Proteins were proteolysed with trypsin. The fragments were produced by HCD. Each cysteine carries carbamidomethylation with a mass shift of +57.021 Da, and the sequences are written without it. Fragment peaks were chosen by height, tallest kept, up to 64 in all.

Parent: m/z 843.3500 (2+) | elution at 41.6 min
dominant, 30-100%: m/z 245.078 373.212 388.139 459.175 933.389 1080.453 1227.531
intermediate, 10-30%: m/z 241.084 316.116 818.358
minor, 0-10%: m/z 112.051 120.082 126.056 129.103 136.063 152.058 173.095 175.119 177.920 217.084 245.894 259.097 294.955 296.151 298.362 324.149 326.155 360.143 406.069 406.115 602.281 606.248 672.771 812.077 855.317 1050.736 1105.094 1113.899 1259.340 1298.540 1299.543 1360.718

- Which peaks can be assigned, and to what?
    373.212 y3 +PEK
  602.281 y5 +ND
  818.358 y7 +SE
  933.389 y8 +D
  1080.453 y9 +F
  1227.531 y10 +F
  259.097 b2 +(+42.01)-TD
  388.139 b3 +E
  459.175 b4 +A
  606.248 b5 +F
  129.103 y1-18
  241.084 b2-18
  360.143 a3
  217.084 internal SE
  245.078 internal DE
  316.116 internal DEA
  120.082 immonium F

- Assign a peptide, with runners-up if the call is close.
  (+42.01)-TDEAFFDSENDPEK (99%)

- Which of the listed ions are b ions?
  b2, b3, b4 and b5.

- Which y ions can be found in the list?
  y3, y5, y7, y8, y9 and y10.

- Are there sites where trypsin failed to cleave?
  No.

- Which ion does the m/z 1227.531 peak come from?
  Peak at m/z 1227.531, assigned y10: the last 10 residues (FFDSENDPEK), charge 1+.